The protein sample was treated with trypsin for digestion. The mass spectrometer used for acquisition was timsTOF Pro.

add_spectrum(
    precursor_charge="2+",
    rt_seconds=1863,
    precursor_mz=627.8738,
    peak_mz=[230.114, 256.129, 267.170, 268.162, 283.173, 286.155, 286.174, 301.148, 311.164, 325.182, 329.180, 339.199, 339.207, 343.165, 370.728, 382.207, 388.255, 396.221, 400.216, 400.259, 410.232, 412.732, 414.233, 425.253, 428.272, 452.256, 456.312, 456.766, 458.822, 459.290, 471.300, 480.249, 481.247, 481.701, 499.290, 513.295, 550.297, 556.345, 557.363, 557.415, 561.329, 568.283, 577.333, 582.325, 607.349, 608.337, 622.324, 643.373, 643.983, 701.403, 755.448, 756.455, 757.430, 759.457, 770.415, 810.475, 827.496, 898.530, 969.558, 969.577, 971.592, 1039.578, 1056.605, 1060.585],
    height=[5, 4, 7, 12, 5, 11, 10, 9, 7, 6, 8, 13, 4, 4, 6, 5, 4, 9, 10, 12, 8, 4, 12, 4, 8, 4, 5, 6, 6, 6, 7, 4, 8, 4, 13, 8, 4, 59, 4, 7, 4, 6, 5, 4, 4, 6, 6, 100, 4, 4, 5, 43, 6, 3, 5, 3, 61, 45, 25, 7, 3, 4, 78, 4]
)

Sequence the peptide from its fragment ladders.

Precursor (2+) at m/z 627.8738: neutral mass 1253.733 Da.

From a start of water plus a proton (19.018), the y ions read from the C-terminal end:
y 388.255: +369.237 = an unassigned stretch
y 459.290: +71.035 = A
y 556.345: +97.055 = P
y 643.373: +87.028 = S
y 756.455: +113.082 = L/I
y 827.496: +71.041 = A
y 898.530: +71.034 = A
y 969.577: +71.047 = A
y 1056.605: +87.028 = S
Going from the last y ion to the whole peptide (MH+): 198.14 = maybe V + V

The b-ion series, read from the N-terminus, with a start of 1.007 (one proton):
b 286.174: +285.167 = a gap that may be V + W (this step gives no order)
b 499.290: +213.116 = a gap that may be G + R, or N + V (this step gives no order)

Reading, N- to C-terminus: <198.14>SAAALSPA<369.237> (unresolved stretches are given as masses). Each L may be isoleucine.

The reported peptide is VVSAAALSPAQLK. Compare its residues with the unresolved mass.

Gap 198.14 -> VV (198.137)
Gap 369.237 -> QLK (369.238)
The peptide's calculated mass is 1253.734 Da.

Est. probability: 99%
Peak assignments: 230.11: internal-SAA | 256.13: internal-SPA | 268.16: b3-H2O | 286.17: b3 | 301.15: internal-SAAA | 329.18: internal-VSAA | 339.20: b4-H2O | 388.26: y3 | 410.23: b5-H2O | 459.29: y4 | 499.29: b6 | 556.35: y5 | 643.37: y6 | 756.46: y7 | 810.48: y8-NH3 | 827.50: y8 | 898.53: y9 | 969.58: y10 | 1039.58: y11-NH3 | 1056.61: y11